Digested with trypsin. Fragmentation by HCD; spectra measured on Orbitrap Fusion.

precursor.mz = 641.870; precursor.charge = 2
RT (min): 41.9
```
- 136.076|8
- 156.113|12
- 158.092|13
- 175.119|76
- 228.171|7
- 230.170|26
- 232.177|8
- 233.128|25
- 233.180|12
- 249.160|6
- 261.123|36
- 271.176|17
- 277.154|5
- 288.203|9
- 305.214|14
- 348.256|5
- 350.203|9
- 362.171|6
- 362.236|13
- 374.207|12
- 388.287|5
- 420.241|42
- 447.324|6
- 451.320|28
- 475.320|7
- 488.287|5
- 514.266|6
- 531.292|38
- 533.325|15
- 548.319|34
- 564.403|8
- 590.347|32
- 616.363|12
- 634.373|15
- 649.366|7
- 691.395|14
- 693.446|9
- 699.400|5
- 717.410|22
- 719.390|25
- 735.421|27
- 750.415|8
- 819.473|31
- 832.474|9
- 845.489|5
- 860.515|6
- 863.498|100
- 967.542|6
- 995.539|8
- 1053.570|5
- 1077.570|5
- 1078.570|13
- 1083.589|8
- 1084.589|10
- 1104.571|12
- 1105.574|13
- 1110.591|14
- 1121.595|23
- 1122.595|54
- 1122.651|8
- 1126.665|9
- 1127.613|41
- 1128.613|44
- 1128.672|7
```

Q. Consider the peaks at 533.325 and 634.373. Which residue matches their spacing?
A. The observed gap, 101.048, agrees with the residue mass of threonine (T), 101.048.

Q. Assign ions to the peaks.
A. {"Imm-Y": 136.076, "y(1)-NH3": 158.092, "y(1)": 175.119, "internal PY-CO": 233.128, "internal YI-CO": 249.160, "internal PY": 261.123, "y(2)-NH3": 271.176, "internal YI": 277.154, "y(2)": 288.203, "tag ion": 305.214, "internal TPY": 362.171, "internal PYI": 374.207, "b(1)": 420.241, "y(4)-NH3": 531.292, "b(2)": 533.325, "y(4)": 548.319, "b(3)-H2O": 616.363, "b(3)": 634.373, "y(5)": 649.366, "b(4)-H2O": 717.410, "b(4)": 735.421, "y(6)": 750.415, "b(5)": 832.474, "y(7)-H2O": 845.489, "y(7)": 863.498, "a(6)": 967.542, "b(6)": 995.539}

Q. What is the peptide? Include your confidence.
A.
#1 (+304.21)-DLTTPYIR (prob. 99%)

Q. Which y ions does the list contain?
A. y1, y2, y4, y5, y6 and y7.